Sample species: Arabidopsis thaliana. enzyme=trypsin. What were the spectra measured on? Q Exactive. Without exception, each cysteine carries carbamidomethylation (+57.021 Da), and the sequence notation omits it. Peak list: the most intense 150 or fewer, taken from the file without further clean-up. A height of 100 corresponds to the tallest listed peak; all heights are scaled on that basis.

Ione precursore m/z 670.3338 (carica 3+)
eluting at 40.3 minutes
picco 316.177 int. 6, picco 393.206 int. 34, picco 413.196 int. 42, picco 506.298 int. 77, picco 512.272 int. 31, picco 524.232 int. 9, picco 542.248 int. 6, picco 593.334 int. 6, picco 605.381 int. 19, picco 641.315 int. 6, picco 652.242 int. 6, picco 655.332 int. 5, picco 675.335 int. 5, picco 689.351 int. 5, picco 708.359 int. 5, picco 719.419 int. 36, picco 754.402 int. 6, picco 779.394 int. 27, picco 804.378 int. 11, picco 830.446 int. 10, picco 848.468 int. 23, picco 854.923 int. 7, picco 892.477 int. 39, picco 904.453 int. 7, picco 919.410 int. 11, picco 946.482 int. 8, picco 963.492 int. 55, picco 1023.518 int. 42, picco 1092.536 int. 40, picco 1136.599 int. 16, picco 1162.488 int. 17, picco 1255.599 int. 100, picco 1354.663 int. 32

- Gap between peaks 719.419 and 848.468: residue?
  It works out to 129.049, which fits glutamate (E) (residue mass 129.043).

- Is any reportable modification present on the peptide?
  No.

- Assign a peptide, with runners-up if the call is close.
  EIPSDIVYEDENVLAFR
Reliability: firm, 99%

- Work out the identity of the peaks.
  605.381 is y5, 719.419 is y6, 848.468 is y7, 963.492 is y8, 1092.536 is y9, 1255.599 is y10, 1354.663 is y11, 542.248 is b5, 655.332 is b6, 754.402 is b7, 830.446 is y7-H2O, 524.232 is b5-H2O, 512.272 is int. PSDIV, 675.335 is int. PSDIVY
Likely also present: TTIMLADLADFK (2+, m/z 669.85): 593.334 is y5, 708.359 is y6, 779.394 is y7, 892.477 is y8, 1023.518 is y9, 1136.599 is y10